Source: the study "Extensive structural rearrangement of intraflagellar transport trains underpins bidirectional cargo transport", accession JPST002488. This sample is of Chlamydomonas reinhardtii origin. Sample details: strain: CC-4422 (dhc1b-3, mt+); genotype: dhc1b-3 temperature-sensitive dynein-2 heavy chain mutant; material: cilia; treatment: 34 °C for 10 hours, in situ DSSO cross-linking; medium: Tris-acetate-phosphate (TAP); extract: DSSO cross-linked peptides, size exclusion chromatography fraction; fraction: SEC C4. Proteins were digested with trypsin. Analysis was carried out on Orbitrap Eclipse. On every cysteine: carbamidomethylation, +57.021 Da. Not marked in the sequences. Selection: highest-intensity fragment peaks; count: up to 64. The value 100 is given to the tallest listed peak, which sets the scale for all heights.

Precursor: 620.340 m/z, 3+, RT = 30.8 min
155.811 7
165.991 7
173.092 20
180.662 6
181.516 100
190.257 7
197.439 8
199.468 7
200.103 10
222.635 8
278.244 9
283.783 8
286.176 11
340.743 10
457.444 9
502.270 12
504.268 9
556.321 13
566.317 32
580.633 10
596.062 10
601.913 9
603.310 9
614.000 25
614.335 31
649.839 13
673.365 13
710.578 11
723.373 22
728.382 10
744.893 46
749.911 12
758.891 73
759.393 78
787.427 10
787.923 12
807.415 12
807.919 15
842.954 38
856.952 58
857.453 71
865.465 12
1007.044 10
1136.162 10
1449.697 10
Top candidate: TALVEVDRREEFAPVK [0.99]
PTMs: none | Chemical formula: C82H135N23O26 | Intensity explained: 52% | Backbone bonds with an ion: 9 of 15 | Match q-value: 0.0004 | Order taken from the database: T1-A2, V4-E5, V6-D7, R8-E11
Annotation: 173.092 (b2), 286.176 (b3), 566.317 (y9²⁺), 614.335 (prec-H2O³⁺), 649.839 (b11²⁺), 673.365 (y11²⁺), 723.373 (b12²⁺), 728.382 (b7), 758.891 (b13²⁺), 759.393 (b13²⁺+i), 787.427 (y13²⁺), 787.923 (y13²⁺+i), 807.415 (b14²⁺), 807.919 (b14²⁺+i), 856.952 (b15²⁺), 857.453 (b15²⁺+i)